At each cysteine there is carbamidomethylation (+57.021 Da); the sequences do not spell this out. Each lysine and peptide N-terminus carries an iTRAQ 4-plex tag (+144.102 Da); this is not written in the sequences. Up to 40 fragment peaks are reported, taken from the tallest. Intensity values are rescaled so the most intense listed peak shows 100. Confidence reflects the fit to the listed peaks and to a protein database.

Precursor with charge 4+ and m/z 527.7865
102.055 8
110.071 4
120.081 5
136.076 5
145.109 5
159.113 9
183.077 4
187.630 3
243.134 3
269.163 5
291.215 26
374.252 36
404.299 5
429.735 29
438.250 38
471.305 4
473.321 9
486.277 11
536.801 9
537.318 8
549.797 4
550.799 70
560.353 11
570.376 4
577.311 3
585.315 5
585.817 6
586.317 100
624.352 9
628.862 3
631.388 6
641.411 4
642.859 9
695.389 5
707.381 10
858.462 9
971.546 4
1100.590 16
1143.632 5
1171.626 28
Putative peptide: TIRPMDIEAIEASVM[+15.9949]K, 99%
Modifications: oxidation on M15
Formula: C85[13C]6H158N22[15N]2O28S2
Calculated mass: 2107.1261 Da
Error: -4.4 ppm
Protein's organism: Mus musculus
Observed mass: 2107.117 Da
Interpreted peaks:
m/z 586.317: b9^2
m/z 550.799: b8^2
m/z 438.250: y2
m/z 374.252: y2-CH4SO
m/z 429.735: b6^2
m/z 1171.626: b9
m/z 291.215: y1
m/z 1100.590: b8
m/z 486.277: b7^2
m/z 560.353: y4-CH4SO
m/z 707.381: b11^2
m/z 858.462: b6
m/z 642.859: b10^2
m/z 624.352: y4
m/z 473.321: y3-CH4SO
m/z 537.318: y3
m/z 102.055: imm. E
m/z 631.388: y5-CH4SO
m/z 145.109: intact tag
m/z 1143.632: a9
m/z 269.163: y3^2
m/z 695.389: y5
m/z 971.546: b7
m/z 577.311: b9-H2O^2
m/z 243.134: internal IE

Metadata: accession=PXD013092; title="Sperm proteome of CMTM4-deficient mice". Derived from Mus musculus. The sample: material: sperm; itraq mix: Cmtm4 knockout and wild type. enzyme=trypsin. These spectra were measured on Q Exactive.